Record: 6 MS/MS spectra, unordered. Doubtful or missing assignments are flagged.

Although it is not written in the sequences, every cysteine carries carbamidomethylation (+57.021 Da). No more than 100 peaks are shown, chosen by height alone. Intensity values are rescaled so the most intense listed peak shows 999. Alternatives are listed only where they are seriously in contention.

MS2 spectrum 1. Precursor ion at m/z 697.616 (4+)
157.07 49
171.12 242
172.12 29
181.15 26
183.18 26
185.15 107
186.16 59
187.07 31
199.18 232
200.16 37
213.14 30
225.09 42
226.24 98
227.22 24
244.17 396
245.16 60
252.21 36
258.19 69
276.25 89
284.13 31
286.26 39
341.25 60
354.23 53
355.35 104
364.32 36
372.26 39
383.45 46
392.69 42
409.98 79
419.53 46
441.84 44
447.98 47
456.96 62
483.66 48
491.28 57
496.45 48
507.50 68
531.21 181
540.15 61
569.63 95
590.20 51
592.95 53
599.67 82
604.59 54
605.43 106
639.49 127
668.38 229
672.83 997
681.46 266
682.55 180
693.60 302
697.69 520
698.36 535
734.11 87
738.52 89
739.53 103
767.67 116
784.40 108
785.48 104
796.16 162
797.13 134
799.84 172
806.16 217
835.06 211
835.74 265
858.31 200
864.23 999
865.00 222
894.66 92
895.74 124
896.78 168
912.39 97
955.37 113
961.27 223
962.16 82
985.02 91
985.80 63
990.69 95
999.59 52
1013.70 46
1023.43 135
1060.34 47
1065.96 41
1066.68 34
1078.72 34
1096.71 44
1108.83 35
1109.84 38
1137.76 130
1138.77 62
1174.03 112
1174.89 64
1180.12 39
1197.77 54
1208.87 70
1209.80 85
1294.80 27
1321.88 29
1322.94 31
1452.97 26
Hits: {"TPSSSVRPNSPSPTALAFGDHPIVQPK": 0.99}
Mods: none
Chemical formula: C123H195N35O39
Theoretical neutral mass: 2786.4351 Da
Intensity explained: 37%
Taxon: Homo sapiens
Ion assignments: 171.12 = a(2); 181.15 = b(2)-H2O; 199.18 = b(2); 226.24 = y(2)-H2O; 244.17 = y(2); 258.19 = a(3); 286.26 = b(3); 354.23 = y(3)-H2O; 355.35 = b(4)-H2O or y(3)-NH3; 372.26 = y(3); 409.98 = y(7)++; 531.21 = y(15)+++ or a(6); 569.63 = y(10)++; 599.67 = b(12)++; 681.46 = y(6); 693.60 = precursor-H2O++++; 734.11 = b(15)++; 784.40 = a(8); 796.16 = y(15)++; 806.16 = y(23)+++ or b(24)+++; 835.06 = y(24)+++; 864.23 = y(25)+++; 990.69 = y(9); 1013.70 = b(10); 1137.76 = y(10); 1138.77 = y(10) 13C; 1197.77 = b(12); 1294.80 = b(13)

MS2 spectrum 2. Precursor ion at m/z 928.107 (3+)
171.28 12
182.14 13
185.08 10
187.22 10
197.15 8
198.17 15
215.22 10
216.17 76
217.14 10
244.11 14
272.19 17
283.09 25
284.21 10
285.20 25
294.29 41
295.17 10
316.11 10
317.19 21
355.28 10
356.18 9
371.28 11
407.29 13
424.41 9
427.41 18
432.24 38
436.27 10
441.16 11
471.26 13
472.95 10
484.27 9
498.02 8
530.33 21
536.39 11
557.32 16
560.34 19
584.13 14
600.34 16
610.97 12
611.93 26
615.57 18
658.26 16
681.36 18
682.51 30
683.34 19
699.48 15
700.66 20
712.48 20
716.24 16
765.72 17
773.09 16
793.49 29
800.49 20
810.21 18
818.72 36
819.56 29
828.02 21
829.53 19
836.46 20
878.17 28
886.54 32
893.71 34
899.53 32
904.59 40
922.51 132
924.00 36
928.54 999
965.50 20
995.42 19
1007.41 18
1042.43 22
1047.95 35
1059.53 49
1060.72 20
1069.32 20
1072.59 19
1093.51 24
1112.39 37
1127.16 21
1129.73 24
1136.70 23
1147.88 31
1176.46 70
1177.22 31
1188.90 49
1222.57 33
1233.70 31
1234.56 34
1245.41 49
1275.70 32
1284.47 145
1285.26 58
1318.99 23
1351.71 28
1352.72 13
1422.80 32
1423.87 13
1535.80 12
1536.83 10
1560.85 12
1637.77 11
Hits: {"SKTN[Deamidated]GAENETLTLAEYHEQEEIFK": 0.70, "SKTNGAEN[Deamidated]ETLTLAEYHEQEEIFK": 0.05}
Ion assignments, assuming the first: 198.17 = b(2)-H2O; 216.17 = b(2); 294.29 = y(2); 317.19 = b(3); 407.29 = y(3); 432.24 = b(4); 471.26 = b(5)-H2O; 530.33 = y(8)++; 536.39 = y(4); 560.34 = b(6); 716.24 = b(14)++; 765.72 = y(19)+++; 793.49 = y(6); 922.51 = y(7); 995.42 = b(18)++; 1059.53 = y(8); 1060.72 = y(8) 13C; 1112.39 = y(18)++; 1147.88 = y(19)++; 1176.46 = y(20)++; 1188.90 = b(21)++; 1222.57 = y(9); 1233.70 = y(21)++; 1245.41 = b(22)++; 1284.47 = y(22)++; 1351.71 = y(10); 1352.72 = y(10) 13C; 1422.80 = y(11); 1423.87 = y(11) 13C; 1535.80 = y(12); 1536.83 = y(12) 13C; 1560.85 = b(15)

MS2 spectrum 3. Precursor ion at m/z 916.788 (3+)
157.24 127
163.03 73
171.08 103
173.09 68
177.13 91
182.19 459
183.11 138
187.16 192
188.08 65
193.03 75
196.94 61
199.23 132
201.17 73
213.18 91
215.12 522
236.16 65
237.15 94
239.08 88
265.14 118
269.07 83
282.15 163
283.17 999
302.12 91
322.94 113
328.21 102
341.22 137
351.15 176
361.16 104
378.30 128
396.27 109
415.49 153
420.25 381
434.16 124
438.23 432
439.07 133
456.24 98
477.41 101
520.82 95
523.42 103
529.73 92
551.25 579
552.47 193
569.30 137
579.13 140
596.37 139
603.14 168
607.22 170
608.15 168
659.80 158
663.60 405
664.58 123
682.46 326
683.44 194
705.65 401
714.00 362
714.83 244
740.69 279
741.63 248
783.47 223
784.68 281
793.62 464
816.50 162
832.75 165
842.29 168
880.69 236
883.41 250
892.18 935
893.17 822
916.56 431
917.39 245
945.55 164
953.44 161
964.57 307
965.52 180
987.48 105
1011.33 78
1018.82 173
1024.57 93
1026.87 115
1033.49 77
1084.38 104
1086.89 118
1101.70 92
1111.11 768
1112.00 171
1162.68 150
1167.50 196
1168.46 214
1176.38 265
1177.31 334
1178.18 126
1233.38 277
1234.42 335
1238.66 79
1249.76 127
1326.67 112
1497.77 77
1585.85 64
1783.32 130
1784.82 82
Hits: {"RSNSSGNLHMAGLTASPTPPSSSIITY via the M+2 peak": 0.98}
Mods: none
Chemical formula: C116H188N34O41S
Theoretical neutral mass: 2745.3392 Da
Intensity explained: 26%
Taxon: Homo sapiens
Ion assignments: 182.19 = y(1); 265.14 = y(2)-H2O; 283.17 = y(2); 341.22 = b(3)-NH3; 378.30 = y(3)-H2O; 396.27 = y(3); 477.41 = b(9)++; 596.37 = y(5); 663.60 = b(13)++; 714.00 = b(14)++; 816.50 = b(8); 892.18 = b(18)++; 953.44 = b(9); 964.57 = y(9); 965.52 = y(9) 13C; 1084.38 = b(10); 1162.68 = y(11); 1176.38 = b(24)++; 1249.76 = y(12); 1497.77 = b(15)

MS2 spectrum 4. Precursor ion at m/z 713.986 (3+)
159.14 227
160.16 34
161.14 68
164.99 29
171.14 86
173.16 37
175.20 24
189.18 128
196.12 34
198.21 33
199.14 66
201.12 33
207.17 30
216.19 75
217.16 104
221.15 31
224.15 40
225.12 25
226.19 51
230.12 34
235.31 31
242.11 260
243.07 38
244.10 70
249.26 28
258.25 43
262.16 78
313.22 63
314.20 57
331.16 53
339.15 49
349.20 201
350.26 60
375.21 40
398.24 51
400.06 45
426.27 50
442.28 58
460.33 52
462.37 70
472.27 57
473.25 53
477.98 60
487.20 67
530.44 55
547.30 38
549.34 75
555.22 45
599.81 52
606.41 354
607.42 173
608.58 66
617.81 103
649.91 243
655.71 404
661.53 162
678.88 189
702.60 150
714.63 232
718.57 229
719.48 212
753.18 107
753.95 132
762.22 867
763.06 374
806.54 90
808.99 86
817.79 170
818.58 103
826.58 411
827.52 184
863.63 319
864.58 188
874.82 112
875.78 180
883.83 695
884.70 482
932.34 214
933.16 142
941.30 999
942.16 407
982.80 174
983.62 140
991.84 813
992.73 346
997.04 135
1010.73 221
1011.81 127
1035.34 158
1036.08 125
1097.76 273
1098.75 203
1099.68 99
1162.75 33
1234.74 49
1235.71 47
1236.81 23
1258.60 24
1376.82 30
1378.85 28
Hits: {"ASTNN[Deamidated]ESSNHSFGSLGSLSDK": 0.40, "ASTN[Deamidated]NESSNHSFGSLGSLSDK": 0.35, "ASTNNESSN[Deamidated]HSFGSLGSLSDK": 0.25}
Taxon: Homo sapiens
Ion assignments, assuming the first: 159.14 = b(2); 175.20 = y(3)++; 242.11 = b(3)-H2O; 262.16 = y(2); 331.16 = y(3)-H2O; 349.20 = y(3); 350.26 = y(3) 13C; 462.37 = y(4); 472.27 = b(5)-NH3; 606.41 = y(6); 607.42 = y(6) 13C; 617.81 = y(12)++; 661.53 = y(19)+++; 702.60 = b(14)-H2O++ or y(7)-NH3; 718.57 = y(14)++; 753.18 = y(15)-H2O++; 762.22 = y(15)++; 806.54 = y(8); 826.58 = y(16)++; 863.63 = y(9); 864.58 = y(9) 13C; 883.83 = y(17)++; 941.30 = y(18)++; 991.84 = y(19)++; 1010.73 = y(10); 1011.81 = y(10) 13C; 1035.34 = y(20)++; 1097.76 = y(11); 1098.75 = y(11) 13C; 1234.74 = y(12); 1235.71 = y(12) 13C

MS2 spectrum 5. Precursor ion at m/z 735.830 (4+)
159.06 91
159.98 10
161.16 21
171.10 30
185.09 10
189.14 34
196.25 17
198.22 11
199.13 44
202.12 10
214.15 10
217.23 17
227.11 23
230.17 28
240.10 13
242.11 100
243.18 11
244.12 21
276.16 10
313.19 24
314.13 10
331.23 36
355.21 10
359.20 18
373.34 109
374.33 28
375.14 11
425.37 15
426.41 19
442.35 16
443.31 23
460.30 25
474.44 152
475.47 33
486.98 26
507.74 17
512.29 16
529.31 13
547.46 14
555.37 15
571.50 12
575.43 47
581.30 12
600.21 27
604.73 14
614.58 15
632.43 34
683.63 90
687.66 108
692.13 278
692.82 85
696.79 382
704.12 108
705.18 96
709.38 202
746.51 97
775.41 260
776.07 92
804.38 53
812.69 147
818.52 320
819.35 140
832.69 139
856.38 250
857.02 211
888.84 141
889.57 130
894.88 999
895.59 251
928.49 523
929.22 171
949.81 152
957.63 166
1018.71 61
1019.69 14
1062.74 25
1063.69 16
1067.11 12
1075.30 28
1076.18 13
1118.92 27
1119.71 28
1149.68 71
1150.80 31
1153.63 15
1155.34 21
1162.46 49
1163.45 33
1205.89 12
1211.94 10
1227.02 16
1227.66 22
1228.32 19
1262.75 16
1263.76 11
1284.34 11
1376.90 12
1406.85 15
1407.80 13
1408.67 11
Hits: {"ASTNNESSN[Deamidated]HSFGSLGSLSDKESETPEK": 0.20, "ASTN[Deamidated]NESSNHSFGSLGSLSDKESETPEK": 0.15, "ASTNN[Deamidated]ESSNHSFGSLGSLSDKESETPEK": 0.10}
Ion assignments, assuming the first: 159.06 = b(2); 242.11 = b(3)-H2O; 373.34 = y(3); 460.30 = a(5); 474.44 = y(4) or y(8)++; 575.43 = y(10)++; 600.21 = b(6)-NH3; 704.12 = y(13)++ or b(7); 746.51 = y(21)+++; 775.41 = y(22)+++; 818.52 = y(23)+++; 832.69 = y(16)++; 857.02 = b(25)+++; 894.88 = y(25)+++; 928.49 = y(26)+++; 949.81 = y(18)++; 1062.74 = y(9); 1063.69 = y(9) 13C; 1118.92 = y(21)++; 1149.68 = y(10); 1150.80 = y(10) 13C; 1162.46 = y(22)++

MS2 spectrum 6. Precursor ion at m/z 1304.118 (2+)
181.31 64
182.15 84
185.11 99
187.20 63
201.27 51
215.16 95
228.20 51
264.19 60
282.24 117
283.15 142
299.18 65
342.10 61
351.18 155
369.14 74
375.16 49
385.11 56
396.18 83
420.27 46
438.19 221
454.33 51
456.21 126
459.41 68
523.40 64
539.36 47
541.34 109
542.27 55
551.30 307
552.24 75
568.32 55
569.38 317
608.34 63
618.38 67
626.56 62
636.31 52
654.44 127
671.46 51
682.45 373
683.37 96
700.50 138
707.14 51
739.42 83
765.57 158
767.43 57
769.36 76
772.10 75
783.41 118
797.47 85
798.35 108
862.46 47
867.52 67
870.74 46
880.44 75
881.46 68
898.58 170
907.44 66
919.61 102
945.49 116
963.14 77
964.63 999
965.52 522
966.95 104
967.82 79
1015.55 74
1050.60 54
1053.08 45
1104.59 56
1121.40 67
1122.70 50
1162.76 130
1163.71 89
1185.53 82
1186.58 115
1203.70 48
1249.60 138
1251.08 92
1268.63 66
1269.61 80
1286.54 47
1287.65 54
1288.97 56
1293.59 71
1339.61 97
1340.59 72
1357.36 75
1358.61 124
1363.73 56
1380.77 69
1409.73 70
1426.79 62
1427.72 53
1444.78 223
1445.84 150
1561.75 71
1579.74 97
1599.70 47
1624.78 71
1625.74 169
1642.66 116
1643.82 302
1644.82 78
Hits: {"SNSSGN[Deamidated]LHM[Oxidation]AGLTASPTPPSSSIITY": 0.60, "SN[Deamidated]SSGNLHM[Oxidation]AGLTASPTPPSSSIITY": 0.30}
Taxon: Homo sapiens
Ion assignments, assuming the first: 182.15 = y(1); 185.11 = b(2)-NH3; 283.15 = y(2); 396.18 = y(3); 798.35 = b(8); 867.52 = y(8); 919.61 = b(19)++; 945.49 = b(9); 964.63 = y(9); 965.52 = y(9) 13C; 1162.76 = y(11); 1163.71 = y(11) 13C; 1186.58 = b(12); 1203.70 = y(24)++; 1249.60 = y(12); 1269.61 = b(13)-H2O; 1287.65 = b(13); 1358.61 = b(14); 1625.74 = b(17)-H2O; 1643.82 = b(17)

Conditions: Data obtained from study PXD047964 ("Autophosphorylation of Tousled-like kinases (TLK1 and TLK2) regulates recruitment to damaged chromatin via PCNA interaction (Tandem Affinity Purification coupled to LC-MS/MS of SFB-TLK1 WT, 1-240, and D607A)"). Source organism: Homo sapiens. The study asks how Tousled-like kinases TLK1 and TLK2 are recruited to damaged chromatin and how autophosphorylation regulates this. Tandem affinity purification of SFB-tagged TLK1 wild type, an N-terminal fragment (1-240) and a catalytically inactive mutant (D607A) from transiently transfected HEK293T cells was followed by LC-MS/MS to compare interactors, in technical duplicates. The digest was prepared with trypsin. The mass spectrometer was Orbitrap Fusion Lumos. Fragment masses are of low resolution, good to about 0.5 m/z.